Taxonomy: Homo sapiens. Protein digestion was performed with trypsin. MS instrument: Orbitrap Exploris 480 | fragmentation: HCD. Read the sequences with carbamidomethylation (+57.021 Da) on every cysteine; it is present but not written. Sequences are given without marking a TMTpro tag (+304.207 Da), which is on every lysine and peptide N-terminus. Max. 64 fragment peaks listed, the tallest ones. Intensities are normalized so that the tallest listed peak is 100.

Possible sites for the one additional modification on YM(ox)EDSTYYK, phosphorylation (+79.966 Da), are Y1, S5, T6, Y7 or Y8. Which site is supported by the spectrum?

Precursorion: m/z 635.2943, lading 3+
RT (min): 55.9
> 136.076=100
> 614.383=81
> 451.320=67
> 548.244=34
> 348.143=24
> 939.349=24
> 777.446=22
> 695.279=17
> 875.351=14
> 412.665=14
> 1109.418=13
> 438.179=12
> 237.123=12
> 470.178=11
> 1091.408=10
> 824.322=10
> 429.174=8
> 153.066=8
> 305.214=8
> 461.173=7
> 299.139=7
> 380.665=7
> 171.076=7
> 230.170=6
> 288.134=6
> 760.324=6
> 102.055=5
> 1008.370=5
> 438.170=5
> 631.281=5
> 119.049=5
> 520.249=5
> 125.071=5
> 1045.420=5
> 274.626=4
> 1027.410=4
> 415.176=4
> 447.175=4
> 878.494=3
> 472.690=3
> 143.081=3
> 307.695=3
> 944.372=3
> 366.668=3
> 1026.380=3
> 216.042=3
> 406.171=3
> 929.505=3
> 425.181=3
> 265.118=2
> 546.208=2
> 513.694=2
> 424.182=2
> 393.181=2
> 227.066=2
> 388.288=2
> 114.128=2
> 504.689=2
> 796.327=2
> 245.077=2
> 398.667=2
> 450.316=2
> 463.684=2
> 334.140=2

The ion evidence from b1 at 548.244, b2 at 695.279 and b4 at 939.349 matches a modified Y1 and not a modification on S5. Y1 accounts for b1 at 548.244, b2 at 695.279 and b4 at 939.349, which T6 cannot do. What is seen for b1 at 548.244, y3 at 777.446 and b4 at 939.349 fits Y1 and does not fit Y7. The modified residue is Y1: Y(ph)M(ox)EDSTYYK.

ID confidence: 0.99
Peaks accounted for:
mz,ion
451.320,y1
614.383,y2
307.695,y2++
777.446,y3
878.494,y4
548.244,b1
695.279,b2
824.322,b3
939.349,b4
1026.380,b5
631.281,b2-CH4SO
760.324,b3-CH4SO
875.351,b4-CH4SO
1008.370,b5-H2O
1109.418,b6-H2O
520.249,a1
796.327,a3
227.066,internal ED-H2O
237.123,internal TY-CO
245.077,internal ED
265.118,internal TY
102.055,E immonium
136.076,Y immonium
216.042,Y(ph) immonium
305.214,cleaved tag